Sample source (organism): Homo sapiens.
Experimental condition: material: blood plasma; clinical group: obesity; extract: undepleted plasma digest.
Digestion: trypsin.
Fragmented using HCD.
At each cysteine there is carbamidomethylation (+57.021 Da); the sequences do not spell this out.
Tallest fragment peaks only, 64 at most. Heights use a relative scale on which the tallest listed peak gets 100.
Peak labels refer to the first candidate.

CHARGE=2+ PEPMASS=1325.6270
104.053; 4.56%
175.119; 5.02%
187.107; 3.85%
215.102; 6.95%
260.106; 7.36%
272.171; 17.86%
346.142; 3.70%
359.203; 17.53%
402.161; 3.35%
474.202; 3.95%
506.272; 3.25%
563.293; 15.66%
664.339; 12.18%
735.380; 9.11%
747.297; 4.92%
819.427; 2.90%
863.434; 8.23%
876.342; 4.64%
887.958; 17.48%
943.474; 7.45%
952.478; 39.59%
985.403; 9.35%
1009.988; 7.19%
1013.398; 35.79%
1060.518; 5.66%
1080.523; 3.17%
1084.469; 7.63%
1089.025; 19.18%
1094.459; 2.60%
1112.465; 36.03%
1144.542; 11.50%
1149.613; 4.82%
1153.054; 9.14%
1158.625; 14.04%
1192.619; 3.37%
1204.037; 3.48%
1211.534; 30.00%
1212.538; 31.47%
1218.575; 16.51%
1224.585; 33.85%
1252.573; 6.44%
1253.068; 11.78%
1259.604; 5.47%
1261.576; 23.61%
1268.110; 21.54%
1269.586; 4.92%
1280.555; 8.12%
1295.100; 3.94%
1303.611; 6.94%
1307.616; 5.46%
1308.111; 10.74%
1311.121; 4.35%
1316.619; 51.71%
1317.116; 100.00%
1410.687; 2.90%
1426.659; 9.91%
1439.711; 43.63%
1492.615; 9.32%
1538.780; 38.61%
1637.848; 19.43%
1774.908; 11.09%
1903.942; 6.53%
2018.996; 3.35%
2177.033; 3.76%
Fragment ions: [(1317.116, "precursor-NH3^2"), (1316.619, "precursor-H2O^2"), (1439.711, "y12"), (952.478, "y16^2"), (1538.780, "y13"), (1112.465, "b10"), (1013.398, "b9"), (1212.538, "b11 M+1"), (1211.534, "b11"), (1268.110, "y22^2"), (1637.848, "y14"), (1089.025, "y19^2"), (887.958, "y15^2"), (1218.575, "y21^2"), (1253.068, "b22^2 M+1"), (1144.542, "y20-NH3^2"), (1774.908, "y15"), (985.403, "a9"), (1153.054, "y20^2"), (1084.469, "a10"), (943.474, "y16-H2O^2"), (260.106, "int. MQ"), (1009.988, "y17^2"), (215.102, "b2"), (1903.942, "y16"), (1252.573, "b22^2"), (1060.518, "y18^2"), (1259.604, "y22-NH3^2"), (747.297, "b7"), (876.342, "b8"), (104.053, "immonium M"), (474.202, "b4"), (187.107, "a2"), (2177.033, "y19"), (346.142, "b3"), (402.161, "int. QGTD"), (2018.996, "y17"), (1080.523, "y19-NH3^2"), (819.427, "y14^2"), (1094.459, "b10-H2O")]
Possible identities:
1. DVMQGTDEHVVCKVQHPN[+0.9840]GNKEK, probability 55%
2. DVMQGTDEHVVCKVQ[+0.9840]HPNGNKEK, probability 30%
3. DVMQGTDEHVVCKVQHPNGN[+0.9840]KEK, probability 15%
Localization is not certain.
Source protein: Immunoglobulin heavy constant mu (IGHM, P01871)
Residues: 77-99
Protein's organism: Homo sapiens
Precursor neutral mass: 2649.239 Da